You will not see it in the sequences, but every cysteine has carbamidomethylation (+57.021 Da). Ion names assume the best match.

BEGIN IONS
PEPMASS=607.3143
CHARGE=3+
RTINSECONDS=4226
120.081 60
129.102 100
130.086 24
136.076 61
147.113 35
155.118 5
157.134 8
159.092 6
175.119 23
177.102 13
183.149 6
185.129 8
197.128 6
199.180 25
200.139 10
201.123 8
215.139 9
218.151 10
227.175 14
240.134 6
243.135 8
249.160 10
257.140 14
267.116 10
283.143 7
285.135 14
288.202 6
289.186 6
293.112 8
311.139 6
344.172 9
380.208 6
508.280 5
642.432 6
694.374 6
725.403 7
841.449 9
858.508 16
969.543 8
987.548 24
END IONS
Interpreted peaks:
120.081	Imm-F
129.102	y1-H2O
130.086	y1-NH3
136.076	Imm-Y
147.113	y1
200.139	y2-H2O
201.123	y2-NH3
218.151	y2
289.186	y3
694.374	y6
841.449	y7
969.543	y8
Best candidate: KMYEDALKFYELAAK
Reliability: 0.90
Chemical formula: C85H130N18O24S | Explained intensity: 54% | Bonds covered: 6 of 14 | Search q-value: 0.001 | Organism: Treponema denticola | Observed mass: 1818.921 Da

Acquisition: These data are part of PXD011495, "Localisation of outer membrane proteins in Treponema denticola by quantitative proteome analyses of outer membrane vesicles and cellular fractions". The sample material stems from Treponema denticola ATCC 35405. Recorded for this sample: strain: ATCC 35405. Proteins were proteolysed with trypsin. Acquired on Q Exactive.